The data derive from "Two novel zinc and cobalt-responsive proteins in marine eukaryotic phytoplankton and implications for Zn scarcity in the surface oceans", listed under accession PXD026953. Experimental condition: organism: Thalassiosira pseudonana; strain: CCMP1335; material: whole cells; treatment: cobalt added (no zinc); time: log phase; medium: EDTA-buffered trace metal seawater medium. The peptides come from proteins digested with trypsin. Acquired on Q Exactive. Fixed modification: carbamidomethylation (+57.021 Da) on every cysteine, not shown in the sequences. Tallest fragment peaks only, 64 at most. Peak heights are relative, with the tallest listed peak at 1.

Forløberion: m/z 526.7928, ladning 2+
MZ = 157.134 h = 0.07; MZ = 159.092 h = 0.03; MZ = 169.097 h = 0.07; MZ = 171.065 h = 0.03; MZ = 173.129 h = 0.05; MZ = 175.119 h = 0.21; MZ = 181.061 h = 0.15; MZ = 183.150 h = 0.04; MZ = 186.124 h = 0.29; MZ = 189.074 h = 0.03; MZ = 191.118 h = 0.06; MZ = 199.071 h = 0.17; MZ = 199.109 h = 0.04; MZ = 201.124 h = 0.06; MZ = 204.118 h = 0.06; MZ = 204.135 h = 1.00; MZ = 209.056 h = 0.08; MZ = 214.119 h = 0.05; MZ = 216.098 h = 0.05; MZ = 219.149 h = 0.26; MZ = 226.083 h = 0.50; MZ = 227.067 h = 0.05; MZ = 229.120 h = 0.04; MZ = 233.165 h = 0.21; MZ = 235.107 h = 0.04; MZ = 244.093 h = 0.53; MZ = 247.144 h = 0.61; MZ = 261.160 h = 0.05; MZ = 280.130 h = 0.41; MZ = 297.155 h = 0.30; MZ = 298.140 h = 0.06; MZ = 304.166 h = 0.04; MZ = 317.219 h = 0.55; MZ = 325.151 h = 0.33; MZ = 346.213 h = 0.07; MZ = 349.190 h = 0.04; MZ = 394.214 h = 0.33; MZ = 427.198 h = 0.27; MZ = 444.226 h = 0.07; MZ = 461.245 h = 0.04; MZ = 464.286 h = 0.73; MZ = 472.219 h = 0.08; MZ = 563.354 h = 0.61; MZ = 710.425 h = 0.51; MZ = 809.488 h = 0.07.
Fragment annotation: 186.12 is y(2)-H2O, 204.14 is y(2), 214.12 is internal NV, 216.10 is a(2), 219.15 is internal VF-CO, 226.08 is b(2)-H2O, 227.07 is b(2)-NH3, 233.17 is internal FI-CO, 244.09 is b(2), 247.14 is internal VF, 261.16 is internal FI, 317.22 is y(3), 325.15 is b(3)-H2O, 346.21 is internal VFV, 394.21 is internal FVF, 464.29 is y(4), 472.22 is b(4)-H2O, 563.35 is y(5), 710.43 is y(6), 809.49 is y(7)
Top hit: ENVFVFIGK [0.99]
Chemical formula: C51H77N11O13
Calculated mass: 1051.5702 Da
Intensity explained: 74%
Bond coverage: 6 of 8